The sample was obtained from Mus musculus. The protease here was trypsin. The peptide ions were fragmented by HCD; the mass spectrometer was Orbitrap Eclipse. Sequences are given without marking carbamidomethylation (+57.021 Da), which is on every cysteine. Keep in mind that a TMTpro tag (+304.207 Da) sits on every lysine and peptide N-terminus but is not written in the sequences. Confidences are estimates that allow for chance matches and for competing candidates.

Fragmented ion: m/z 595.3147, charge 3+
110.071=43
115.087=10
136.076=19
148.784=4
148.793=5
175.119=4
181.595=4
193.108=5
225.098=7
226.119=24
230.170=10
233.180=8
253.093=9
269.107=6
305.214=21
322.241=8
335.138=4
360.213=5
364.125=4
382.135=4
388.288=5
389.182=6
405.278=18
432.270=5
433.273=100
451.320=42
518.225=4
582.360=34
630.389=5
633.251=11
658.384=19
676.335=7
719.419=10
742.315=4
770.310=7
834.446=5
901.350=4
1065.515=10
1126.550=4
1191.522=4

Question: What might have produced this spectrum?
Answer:
1. QPQYEDHMK 99%

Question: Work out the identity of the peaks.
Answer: 110.071 -> imm(H); 136.076 -> imm(Y); 225.098 -> int. DH-CO; 226.119 -> int. PQ; 253.093 -> int. DH; 269.107 -> int. HM; 305.214 -> intact tag; 360.213 -> y3(2+); 364.125 -> int. EDH-H2O; 382.135 -> int. EDH; 389.182 -> int. PQY; 405.278 -> a1; 433.273 -> b1; 451.320 -> y1; 518.225 -> int. PQYE; 582.360 -> y2; 630.389 -> a3; 633.251 -> int. PQYED; 658.384 -> b3; 676.335 -> y8(2+); 719.419 -> y3; 770.310 -> int. PQYEDH; 834.446 -> y4; 1065.515 -> b6; 1126.550 -> y6

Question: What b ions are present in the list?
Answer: b1, b3 and b6.

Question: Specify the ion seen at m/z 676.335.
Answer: Peak at m/z 676.335, assigned y8(2+): the last 8 residues (PQYEDHMK), charge 2+.

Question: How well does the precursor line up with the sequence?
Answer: Error +0.2 ppm vs. calculated m/z 595.3146.